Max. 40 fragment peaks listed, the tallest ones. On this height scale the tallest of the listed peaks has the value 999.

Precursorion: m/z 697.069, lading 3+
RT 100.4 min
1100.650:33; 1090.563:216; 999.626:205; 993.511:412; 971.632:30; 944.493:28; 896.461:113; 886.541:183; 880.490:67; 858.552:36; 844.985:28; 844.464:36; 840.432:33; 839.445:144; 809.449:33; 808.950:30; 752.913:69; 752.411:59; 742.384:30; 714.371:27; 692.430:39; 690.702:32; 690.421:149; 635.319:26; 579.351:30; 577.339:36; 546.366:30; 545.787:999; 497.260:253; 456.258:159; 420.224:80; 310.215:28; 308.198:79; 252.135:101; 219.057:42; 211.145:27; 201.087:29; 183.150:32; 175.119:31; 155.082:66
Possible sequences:
  LPPLPTAPVLPPGPSAQPPSR (confidence 99%)
Modified residues: none
Chemical formula: C97H157N25O26
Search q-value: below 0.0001
Protein: Polyprotein (F8TZM6)
Organism: Mus musculus
Ion assignments: int PG (155.08), y(1) (175.12), a(2) (183.15), b(2) (211.15), int PPG (252.14), b(3) (308.20), int PVL (310.22), y(8)++ (420.22), y(4) (456.26), y(10)++ (497.26), y(11)++ (545.79), int PPLPTA (577.34), int PTAPVL (579.35), b(7) (690.42), y(7) (742.38), y(8) (839.45), a(9) (858.55), b(9) (886.54), y(9) (896.46), a(10) (971.63), y(10) (993.51), b(10) (999.63), y(11) (1090.56)

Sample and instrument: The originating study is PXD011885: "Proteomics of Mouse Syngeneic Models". The sample was taken from Mus musculus. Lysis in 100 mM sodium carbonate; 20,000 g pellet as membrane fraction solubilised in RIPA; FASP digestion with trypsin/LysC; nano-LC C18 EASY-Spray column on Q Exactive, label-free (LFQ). Sample conditions: strain: A20; tumor type: B cell lymphoma; extract: membrane-enriched fraction. The proteins had been digested by trypsin. The spectra come from Q Exactive, and fragmentation was by HCD.